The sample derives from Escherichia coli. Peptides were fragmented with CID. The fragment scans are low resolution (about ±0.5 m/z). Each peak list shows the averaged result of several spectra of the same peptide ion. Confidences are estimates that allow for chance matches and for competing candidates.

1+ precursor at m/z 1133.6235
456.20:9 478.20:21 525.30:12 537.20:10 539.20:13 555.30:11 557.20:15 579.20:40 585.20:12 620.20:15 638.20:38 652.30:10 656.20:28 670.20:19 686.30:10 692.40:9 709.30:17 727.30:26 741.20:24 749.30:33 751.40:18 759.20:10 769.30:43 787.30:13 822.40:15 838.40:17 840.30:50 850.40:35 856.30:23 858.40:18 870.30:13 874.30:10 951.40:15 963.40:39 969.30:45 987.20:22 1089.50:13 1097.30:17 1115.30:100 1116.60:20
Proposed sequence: VALTGLTMAEK
Probability: 99%
Elemental formula: C49H88N12O16S
Theoretical neutral mass: 1132.6162 Da
Species: Escherichia coli
Assignments: y4 at 478.20, b6-H2O at 537.20, b6 at 555.30, y5 at 579.20, b7-H2O at 638.20, y7 at 749.30, b8-H2O at 769.30, b8 at 787.30, b9-H2O at 840.30, y8 at 850.40, b9 at 858.40, y9 at 963.40, b10-H2O at 969.30